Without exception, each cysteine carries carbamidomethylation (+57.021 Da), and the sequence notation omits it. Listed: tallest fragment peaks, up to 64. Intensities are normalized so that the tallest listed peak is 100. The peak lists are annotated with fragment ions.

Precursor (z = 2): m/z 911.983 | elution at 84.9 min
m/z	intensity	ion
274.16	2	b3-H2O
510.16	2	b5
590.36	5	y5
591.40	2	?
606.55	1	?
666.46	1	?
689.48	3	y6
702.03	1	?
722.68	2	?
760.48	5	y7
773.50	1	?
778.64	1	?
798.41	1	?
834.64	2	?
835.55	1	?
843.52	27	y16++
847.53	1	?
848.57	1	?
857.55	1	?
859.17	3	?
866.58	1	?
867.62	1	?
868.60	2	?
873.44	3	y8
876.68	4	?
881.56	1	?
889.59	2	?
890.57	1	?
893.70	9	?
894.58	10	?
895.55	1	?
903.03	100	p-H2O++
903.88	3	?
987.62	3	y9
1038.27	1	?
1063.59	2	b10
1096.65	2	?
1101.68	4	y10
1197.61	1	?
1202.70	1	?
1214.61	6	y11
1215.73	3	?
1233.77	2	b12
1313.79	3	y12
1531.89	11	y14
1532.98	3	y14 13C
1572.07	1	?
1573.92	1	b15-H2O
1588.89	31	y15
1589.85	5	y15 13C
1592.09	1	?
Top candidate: HPGFAVLNNIAVTQEGR (high, 99%)
Monoisotopic mass: 1821.9486 Da; From protein: Heme-degrading monooxygenase HmoB (hmoB, P38049); Precursor neutral mass: 1821.951 Da; Residues the ladder does not order: F4-A5, T13-R17

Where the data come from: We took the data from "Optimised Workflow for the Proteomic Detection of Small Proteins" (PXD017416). organism=Bacillus subtilis subsp. subtilis str. 168. The sample: strain: 168 trp+; material: cells; extract: trypsin digest; method: LTQ Orbitrap Elite, CID. Proteins were subjected to digestion with trypsin. Peptide fragmentation: CID. MS2 resolution: low (0.5 m/z tolerance).